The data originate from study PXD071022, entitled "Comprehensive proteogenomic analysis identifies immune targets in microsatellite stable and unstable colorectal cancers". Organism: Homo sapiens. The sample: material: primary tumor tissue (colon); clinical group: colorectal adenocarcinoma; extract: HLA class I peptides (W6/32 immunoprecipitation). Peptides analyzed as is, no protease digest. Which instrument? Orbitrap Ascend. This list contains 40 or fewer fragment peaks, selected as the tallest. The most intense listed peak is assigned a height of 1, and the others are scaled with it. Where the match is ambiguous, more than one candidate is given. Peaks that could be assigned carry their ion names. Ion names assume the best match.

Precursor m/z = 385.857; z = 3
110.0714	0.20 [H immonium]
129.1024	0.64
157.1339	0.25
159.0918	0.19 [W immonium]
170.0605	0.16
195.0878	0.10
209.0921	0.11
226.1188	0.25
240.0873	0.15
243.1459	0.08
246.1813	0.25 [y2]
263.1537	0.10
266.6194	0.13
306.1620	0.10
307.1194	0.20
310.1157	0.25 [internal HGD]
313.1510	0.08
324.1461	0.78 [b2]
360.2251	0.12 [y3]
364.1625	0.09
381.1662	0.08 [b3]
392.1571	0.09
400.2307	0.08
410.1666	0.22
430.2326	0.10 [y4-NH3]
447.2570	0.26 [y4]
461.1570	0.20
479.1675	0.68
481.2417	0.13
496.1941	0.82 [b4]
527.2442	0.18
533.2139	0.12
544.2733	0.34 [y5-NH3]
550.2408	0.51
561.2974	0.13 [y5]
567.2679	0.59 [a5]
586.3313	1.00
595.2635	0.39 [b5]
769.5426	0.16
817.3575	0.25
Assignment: WHGDVNSNKV
Est. probability: 99%
Calculated mass: 1154.5469 Da; Intensity explained: 43%; Bonds covered: 7 of 9; From protein: Lysyl oxidase homolog 2 (LOXL2, Q9Y4K0); Position in protein: 495-504; Precursor neutral mass: 1154.549 Da; Residues the ladder does not order: W1-H2, K9-V10